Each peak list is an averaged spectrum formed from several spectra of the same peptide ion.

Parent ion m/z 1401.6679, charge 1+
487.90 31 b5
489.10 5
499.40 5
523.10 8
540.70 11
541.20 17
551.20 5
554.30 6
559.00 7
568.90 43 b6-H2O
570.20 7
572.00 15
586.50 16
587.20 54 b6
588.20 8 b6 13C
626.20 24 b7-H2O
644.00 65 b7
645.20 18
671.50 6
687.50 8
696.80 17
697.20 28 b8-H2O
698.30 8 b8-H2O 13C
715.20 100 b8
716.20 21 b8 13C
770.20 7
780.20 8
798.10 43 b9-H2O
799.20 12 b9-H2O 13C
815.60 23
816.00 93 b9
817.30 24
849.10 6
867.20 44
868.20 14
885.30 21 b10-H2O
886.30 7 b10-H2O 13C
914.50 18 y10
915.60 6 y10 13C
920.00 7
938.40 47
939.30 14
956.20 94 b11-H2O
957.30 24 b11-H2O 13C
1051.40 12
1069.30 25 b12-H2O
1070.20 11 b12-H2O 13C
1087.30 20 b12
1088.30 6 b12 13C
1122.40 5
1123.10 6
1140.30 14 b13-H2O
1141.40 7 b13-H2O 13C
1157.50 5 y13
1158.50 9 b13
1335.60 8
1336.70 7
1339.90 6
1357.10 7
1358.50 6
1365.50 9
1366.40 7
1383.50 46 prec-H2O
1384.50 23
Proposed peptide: C(+39.99)TGGEVGATSALAPK (very high, 99%)
Bonds covered: 8 of 14; Order taken from the database: C1-T2, G3-E5, S10-L12, P14-K15

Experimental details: In terms of species, the sample is from Rattus norvegicus. For these spectra the fragmentation method was CID. Fragment masses are of low resolution, good to about 0.5 m/z.